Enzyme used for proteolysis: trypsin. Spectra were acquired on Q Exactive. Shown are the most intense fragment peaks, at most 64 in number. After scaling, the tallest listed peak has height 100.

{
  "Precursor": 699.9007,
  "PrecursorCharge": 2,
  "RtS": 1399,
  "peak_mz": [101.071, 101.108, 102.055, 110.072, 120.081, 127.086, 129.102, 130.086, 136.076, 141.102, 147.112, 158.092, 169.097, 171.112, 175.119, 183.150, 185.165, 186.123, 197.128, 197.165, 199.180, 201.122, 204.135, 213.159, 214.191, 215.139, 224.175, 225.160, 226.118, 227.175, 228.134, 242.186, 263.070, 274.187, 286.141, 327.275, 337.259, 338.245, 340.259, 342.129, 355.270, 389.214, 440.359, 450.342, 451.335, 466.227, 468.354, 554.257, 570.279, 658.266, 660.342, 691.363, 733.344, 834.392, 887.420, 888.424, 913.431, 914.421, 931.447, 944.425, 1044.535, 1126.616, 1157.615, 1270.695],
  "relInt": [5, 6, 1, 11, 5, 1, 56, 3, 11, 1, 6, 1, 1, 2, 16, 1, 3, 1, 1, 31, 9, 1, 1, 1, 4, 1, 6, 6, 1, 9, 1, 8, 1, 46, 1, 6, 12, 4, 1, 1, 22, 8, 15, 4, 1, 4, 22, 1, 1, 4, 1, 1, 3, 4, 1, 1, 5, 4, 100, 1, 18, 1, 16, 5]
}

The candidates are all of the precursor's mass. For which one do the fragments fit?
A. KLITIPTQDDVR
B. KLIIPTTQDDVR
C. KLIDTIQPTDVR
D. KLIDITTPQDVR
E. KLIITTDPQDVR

Candidate B. Tally of matched b and y ions: 9 for A, 13 for B, 8 for C, 8 for D and 11 for E.

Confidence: confident
Assignments:
101.071 imm Q
101.108 a1+
158.092 y1-NH3+
175.119 y1+
199.180 int(LI-CO)
214.191 a2+
224.175 b2-H2O+
225.160 b2-NH3+
227.175 int(LI)
242.186 b2+
274.187 y2+
327.275 a3+
337.259 b3-H2O+
338.245 b3-NH3+
340.259 int(LII)
355.270 b3+
389.214 y3+
440.359 a4+
450.342 b4-H2O+
466.227 y8++
468.354 b4+
658.266 int(PTTQDD)
733.344 y6+
834.392 y7+
913.431 y8-H2O+
914.421 y8-NH3+
931.447 y8+
1044.535 y9+
1157.615 y10+
1270.695 y11+